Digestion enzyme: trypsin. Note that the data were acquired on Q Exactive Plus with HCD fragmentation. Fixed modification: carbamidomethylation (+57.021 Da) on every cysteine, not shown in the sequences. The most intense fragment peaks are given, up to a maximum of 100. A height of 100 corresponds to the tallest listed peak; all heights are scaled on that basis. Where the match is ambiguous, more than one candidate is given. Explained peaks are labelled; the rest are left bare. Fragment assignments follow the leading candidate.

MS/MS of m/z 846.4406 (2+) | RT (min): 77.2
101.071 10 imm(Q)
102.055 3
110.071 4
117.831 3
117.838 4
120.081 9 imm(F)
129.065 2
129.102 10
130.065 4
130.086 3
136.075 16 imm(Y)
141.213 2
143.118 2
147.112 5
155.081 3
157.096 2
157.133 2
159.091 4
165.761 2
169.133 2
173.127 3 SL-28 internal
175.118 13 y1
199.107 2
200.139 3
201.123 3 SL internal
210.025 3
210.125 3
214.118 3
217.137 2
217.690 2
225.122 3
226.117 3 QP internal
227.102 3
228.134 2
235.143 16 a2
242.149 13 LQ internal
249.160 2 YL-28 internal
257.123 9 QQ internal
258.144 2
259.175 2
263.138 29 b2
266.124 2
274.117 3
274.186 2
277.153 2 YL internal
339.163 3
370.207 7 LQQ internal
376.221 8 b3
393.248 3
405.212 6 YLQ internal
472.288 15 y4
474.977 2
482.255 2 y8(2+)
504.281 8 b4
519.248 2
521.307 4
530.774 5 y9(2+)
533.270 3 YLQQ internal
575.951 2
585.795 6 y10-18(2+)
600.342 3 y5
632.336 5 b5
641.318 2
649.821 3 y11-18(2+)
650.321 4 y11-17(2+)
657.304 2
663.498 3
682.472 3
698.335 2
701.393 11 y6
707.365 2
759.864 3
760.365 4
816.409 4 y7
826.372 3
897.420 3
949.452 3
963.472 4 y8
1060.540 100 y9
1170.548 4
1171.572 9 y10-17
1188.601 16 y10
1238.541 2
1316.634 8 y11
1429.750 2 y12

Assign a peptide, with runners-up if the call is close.
VYLQQPFDTQPSLR
Confidence: very strong

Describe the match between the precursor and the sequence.
The m/z should be 846.4412 in theory, so the error is -0.7 ppm.